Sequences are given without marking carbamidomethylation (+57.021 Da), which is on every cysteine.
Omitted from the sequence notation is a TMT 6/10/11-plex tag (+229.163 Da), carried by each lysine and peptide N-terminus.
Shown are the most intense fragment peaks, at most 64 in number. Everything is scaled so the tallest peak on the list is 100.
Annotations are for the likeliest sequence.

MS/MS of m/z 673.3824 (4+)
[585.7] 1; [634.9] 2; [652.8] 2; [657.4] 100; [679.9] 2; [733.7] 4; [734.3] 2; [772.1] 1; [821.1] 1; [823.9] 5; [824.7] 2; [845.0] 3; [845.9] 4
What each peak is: no ion series assigned
Possible sequences:
#1 M[Oxidation]DLAPSKDMGPPKENK - fair, 75%
#2 MDLAPSKDM[Oxidation]GPPKENK - speculative, 15%
From protein: Microtubule-associated protein 4 (MAP4, P27816) | Protein's organism: Homo sapiens

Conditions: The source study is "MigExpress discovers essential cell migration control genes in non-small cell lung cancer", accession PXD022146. Sample: Homo sapiens. Proteomes of 54 non-small cell lung cancer cell lines, classed by measured migration speed, were profiled to find genes whose expression differs between fast- and slow-migrating cells. Cell lines were multiplexed with TMT10plex together with a pooled reference, and each plex was fractionated before LC-MS. Recorded for this sample: material: cultured cells (cell lysate); medium: RPMI with 10% FBS. The proteins were cleaved with trypsin. These are CID spectra acquired on Orbitrap Fusion Lumos. Fragment tolerance: 0.5 m/z.